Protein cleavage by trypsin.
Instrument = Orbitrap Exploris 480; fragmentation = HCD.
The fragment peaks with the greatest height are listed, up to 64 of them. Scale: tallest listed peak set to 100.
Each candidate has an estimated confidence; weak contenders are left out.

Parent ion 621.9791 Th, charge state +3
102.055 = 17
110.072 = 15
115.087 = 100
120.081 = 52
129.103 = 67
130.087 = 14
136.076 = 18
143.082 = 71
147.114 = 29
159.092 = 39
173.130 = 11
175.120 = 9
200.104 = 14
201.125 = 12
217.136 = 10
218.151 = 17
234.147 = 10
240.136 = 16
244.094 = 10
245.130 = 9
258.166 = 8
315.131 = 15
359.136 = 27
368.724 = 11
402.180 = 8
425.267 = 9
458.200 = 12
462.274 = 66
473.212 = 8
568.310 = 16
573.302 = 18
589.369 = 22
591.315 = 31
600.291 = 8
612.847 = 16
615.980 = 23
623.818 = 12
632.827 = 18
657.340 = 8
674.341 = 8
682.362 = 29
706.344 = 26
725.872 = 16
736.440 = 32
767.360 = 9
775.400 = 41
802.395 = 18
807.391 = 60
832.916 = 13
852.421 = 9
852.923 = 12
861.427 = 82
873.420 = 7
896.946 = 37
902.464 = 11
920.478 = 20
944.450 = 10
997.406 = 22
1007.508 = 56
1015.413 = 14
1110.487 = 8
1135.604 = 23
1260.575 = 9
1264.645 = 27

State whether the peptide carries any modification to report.
No.

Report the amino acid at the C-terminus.
Lysine (K).

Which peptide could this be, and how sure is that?
AAGDWVEKSLTDEPFAK
Confidence: 99%

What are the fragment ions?
- 102.06: imm E
- 115.09: a2
- 120.08: imm F
- 129.10: y1-H2O
- 130.09: y1-NH3
- 143.08: b2
- 147.11: y1
- 159.09: imm W
- 200.10: b3
- 201.13: y2-NH3
- 217.14: internal-PF-CO
- 218.15: y2
- 244.09: internal-AGD
- 245.13: internal-PF
- 315.13: b4
- 359.14: internal-GDW
- 462.27: y4
- 568.31: y10 2+
- 573.30: y5-H2O
- 591.32: y5
- 615.98: parent-H2O 3+
- 623.82: y11-H2O 2+
- 632.83: y11 2+
- 682.36: y12 2+
- 706.34: y6
- 775.40: y13 2+
- 807.39: y7
- 832.92: y14 2+
- 852.42: y15-H2O 2+
- 852.92: y15-H2O 2+ 13C
- 861.43: y15 2+
- 896.95: y16 2+
- 902.46: y8-H2O
- 920.48: y8
- 944.45: b9
- 1007.51: y9
- 1135.60: y10
- 1264.65: y11

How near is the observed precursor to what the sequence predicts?
The m/z should be 621.9756 in theory, so the error is +5.6 ppm.

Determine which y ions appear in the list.
y1, y2, y4, y5, y6, y7, y8, y9, y10, y11, y12, y13, y14, y15 and y16.

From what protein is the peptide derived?
phosphoenolpyruvate--glycerone phosphotransferase (DVU_0979, Q72DF0, Nitratidesulfovibrio vulgaris), residues 257 to 273.

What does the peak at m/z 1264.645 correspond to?
You are looking at y11 at m/z 1264.645, which corresponds to the last 11 residues (EKSLTDEPFAK), charge 1+.